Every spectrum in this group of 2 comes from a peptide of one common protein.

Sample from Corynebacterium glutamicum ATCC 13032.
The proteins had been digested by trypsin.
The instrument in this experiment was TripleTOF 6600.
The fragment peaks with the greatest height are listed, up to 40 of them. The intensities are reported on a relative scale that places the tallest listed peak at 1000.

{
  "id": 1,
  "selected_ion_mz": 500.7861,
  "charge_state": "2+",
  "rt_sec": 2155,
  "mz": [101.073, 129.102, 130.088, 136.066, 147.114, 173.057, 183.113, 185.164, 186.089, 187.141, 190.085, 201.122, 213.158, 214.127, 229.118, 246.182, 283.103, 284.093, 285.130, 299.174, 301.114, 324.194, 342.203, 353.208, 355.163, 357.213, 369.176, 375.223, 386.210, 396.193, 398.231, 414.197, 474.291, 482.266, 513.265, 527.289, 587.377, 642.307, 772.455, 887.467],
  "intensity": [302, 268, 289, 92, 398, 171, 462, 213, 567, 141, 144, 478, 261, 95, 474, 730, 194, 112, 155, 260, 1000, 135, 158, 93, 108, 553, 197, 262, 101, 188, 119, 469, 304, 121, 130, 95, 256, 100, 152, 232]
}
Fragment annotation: 147.114: y1 +K, 246.182: y2 +V, 375.223: y3 +E, 474.291: y4 +V, 587.377: y5 +L, 772.455: y7 +GQ, 887.467: y8 +D, 229.118: b2 +ID, 414.197: b4 +GQ, 527.289: b5 +L, 129.102: y1-H2O, 130.088: y1-NH3, 357.213: y3-H2O, 396.193: b4-H2O, 201.122: a2, 173.057: int DG, 185.164: int LV-CO, 186.089: int GQ, 213.158: int LV, 301.114: int DGQ, 324.194: int LVE-H2O, 342.203: int LVE
Candidate: IDGQLVEVK (very high)

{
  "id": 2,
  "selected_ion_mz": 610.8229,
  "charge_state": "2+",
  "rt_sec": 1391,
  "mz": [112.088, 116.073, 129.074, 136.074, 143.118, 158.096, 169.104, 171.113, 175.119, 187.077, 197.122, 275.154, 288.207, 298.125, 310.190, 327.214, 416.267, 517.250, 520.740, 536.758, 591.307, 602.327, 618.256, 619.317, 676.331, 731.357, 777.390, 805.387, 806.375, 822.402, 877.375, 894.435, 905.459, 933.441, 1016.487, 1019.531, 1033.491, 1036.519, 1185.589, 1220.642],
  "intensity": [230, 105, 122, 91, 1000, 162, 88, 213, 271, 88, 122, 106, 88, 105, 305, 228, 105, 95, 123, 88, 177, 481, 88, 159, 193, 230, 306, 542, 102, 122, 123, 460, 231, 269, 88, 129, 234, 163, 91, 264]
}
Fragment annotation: 175.119: y1 +R, 288.207: y2 +I, 416.267: y3 +Q, 602.327: y5 +GE, 731.357: y6 +E, 894.435: y7 +Y, 171.113: b2 +GI, 327.214: b3 +R, 619.317: b5 +YE, 676.331: b6 +G, 805.387: b7 +E, 933.441: b8 +Q, 1033.491: y8-NH3, 517.250: y8-NH3++, 310.190: b3-NH3, 143.118: a2, 777.390: a7, 1220.642: parent, 112.088: imm. R-NH3, 136.074: imm. Y
Candidate: GIRYEGEQIR (very high)

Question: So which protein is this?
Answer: Large ribosomal subunit protein uL6 (rplF, Q8NSX7).

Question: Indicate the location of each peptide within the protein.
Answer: IDGQLVEVK (19-27), GIRYEGEQIR (161-170).

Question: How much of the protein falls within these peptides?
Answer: 11%, that is 19 of 178 residues.